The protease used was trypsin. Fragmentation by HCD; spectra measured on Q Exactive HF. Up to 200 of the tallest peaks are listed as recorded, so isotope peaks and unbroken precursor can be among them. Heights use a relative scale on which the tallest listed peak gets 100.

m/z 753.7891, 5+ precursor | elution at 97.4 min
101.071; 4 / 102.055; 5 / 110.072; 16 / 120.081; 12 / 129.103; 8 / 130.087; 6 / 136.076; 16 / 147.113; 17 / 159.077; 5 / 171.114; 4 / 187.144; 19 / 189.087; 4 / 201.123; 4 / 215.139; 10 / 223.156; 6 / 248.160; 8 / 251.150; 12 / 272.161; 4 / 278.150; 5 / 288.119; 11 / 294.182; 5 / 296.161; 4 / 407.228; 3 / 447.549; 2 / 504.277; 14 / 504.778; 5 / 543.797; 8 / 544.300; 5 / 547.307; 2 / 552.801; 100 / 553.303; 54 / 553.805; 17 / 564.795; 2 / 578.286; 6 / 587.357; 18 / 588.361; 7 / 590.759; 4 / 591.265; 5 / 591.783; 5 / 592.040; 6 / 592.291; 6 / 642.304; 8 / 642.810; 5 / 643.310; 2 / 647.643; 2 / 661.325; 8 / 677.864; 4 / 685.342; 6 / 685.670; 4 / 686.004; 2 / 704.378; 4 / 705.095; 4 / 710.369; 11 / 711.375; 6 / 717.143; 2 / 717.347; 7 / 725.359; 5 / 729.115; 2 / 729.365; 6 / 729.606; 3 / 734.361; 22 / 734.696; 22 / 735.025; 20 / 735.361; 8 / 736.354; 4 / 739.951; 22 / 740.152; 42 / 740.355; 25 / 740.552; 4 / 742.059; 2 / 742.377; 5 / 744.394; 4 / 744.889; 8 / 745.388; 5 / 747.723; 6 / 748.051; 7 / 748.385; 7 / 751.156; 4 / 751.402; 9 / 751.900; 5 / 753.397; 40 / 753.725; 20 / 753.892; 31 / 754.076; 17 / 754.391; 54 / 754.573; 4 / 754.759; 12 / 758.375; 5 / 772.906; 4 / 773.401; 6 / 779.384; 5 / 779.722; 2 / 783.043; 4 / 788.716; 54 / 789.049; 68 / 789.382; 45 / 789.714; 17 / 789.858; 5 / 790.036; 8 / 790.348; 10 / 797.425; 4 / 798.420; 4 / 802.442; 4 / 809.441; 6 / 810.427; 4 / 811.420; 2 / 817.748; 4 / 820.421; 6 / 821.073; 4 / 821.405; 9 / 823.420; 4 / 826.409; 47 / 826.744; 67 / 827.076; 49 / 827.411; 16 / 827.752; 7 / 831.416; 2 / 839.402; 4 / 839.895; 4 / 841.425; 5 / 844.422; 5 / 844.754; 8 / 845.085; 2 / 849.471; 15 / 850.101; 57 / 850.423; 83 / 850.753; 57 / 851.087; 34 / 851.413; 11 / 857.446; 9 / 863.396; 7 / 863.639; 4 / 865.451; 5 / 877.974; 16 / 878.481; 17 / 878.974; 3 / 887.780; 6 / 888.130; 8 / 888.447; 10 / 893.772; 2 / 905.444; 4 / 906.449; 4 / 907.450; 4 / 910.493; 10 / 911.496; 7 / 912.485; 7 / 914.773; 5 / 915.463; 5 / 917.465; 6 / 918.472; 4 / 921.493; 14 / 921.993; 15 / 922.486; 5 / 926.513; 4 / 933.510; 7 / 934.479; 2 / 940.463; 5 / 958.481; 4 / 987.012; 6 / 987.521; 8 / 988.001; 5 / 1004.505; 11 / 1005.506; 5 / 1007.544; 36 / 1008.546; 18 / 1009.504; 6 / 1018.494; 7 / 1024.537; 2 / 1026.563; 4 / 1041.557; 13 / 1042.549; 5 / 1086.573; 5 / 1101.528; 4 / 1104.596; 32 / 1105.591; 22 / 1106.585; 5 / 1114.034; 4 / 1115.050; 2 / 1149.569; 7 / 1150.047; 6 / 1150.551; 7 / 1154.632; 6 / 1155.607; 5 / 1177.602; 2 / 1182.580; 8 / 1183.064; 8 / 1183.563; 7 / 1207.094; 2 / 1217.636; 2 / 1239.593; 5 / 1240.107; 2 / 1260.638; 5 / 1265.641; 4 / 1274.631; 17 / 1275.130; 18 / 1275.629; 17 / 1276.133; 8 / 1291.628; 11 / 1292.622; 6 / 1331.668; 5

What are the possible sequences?
HLNSHMNALHQGMQANRLFYLALPPTVYEAVTK
Posterior probability: 99%
Alternative assignments: none

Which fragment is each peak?
101.071,imm Q
102.055,imm E
110.072,imm H
120.081,imm F
129.103,y1-H2O
130.087,y1-NH3
136.076,imm Y
147.113,y1
171.114,internal AV
201.123,y4-NH3++
223.156,a2
248.160,y2
251.150,b2
272.161,internal AVT
278.150,internal PPT-H2O
296.161,internal PPT
447.549,b12+++
504.277,y9++
504.778,y9++ iso1
543.797,y10-H2O++
544.300,y10-H2O++ iso1
547.307,y5
552.801,y10++
553.303,y10++ iso1
553.805,y10++ iso2
578.286,b10++
642.304,b11++
642.810,b11++ iso1
643.310,b11++ iso2
647.643,b17+++
661.325,internal PTVYEA
685.342,b18+++
685.670,b18+++ iso1
686.004,b18+++ iso2
710.369,y6
711.375,y6 iso1
734.361,b19+++
734.696,b19+++ iso1
735.025,b19+++ iso2
735.361,b19+++ iso3
788.716,b20+++
789.049,b20+++ iso1
789.382,b20+++ iso2
789.714,b20+++ iso3
809.441,y7
826.409,b21+++
826.744,b21+++ iso1
827.076,b21+++ iso2
827.411,b21+++ iso3
850.101,b22+++
887.780,b23+++
910.493,y8
911.496,y8 iso1
1007.544,y9
1008.546,y9 iso1
1018.494,b9
1086.573,y10-H2O
1104.596,y10
1105.591,y10 iso1
1106.585,y10 iso2
1182.580,b20++
1265.641,b22-H2O++
1274.631,b22++
1275.130,b22++ iso1
1275.629,b22++ iso2
1276.133,b22++ iso3

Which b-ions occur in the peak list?
b2, b9, b10, b11, b12, b17, b18, b19, b20, b21, b22 and b23.

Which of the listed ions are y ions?
y1, y2, y5, y6, y7, y8, y9 and y10.

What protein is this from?
Glucose-6-phosphate 1-dehydrogenase X (G6pdx, Q00612), residues 120 to 152.